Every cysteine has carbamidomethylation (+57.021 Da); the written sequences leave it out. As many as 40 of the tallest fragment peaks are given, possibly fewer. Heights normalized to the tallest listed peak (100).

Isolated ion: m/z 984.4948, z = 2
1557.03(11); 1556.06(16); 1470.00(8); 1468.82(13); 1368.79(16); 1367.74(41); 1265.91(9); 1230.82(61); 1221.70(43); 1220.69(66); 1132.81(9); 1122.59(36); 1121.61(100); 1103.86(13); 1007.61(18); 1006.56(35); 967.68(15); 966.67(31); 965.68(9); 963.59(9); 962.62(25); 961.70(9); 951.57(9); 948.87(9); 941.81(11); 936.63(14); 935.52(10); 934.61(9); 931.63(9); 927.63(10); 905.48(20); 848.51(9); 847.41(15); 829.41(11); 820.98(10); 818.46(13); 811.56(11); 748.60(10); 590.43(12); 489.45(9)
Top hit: LGIESTFVDTSDLTNVEK - very high, 99%
Intensity explained: 65%
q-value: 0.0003
Species: Thermaerobacillus caldiproteolyticus
Observed mass: 1966.975 Da
Residues the ladder does not order: L1-S5, D12-L13, N15-K18
Annotation:
y4 489.45
y5 590.43
b7 748.60
y7 818.46
b8-H2O 829.41
b8 847.41
b8+i 848.51
y8 905.48
a9 934.61
b9 962.62
b9+i 963.59
y9 1006.56
y9+i 1007.61
y10 1121.61
y10+i 1122.59
y11 1220.69
y11+i 1221.70
y12 1367.74
y12+i 1368.79
y13 1468.82
y13+i 1470.00

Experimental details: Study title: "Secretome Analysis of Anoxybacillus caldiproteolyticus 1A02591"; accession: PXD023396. Species sampled: Thermaerobacillus caldiproteolyticus. The sample: strain: 1A02591; material: culture supernatant (secretome); medium: casein medium (0.3% casein, 0.2% yeast extract, artificial seawater, pH 7.5); time: 12 h growth at 55°C; extract: TCA/acetone precipitated proteins, trypsin digest; genome: JAEILW000000000. The digesting enzyme was trypsin. The spectra come from LTQ Orbitrap Elite, and fragmentation was by CID. The fragment scans are low resolution (about ±0.5 m/z).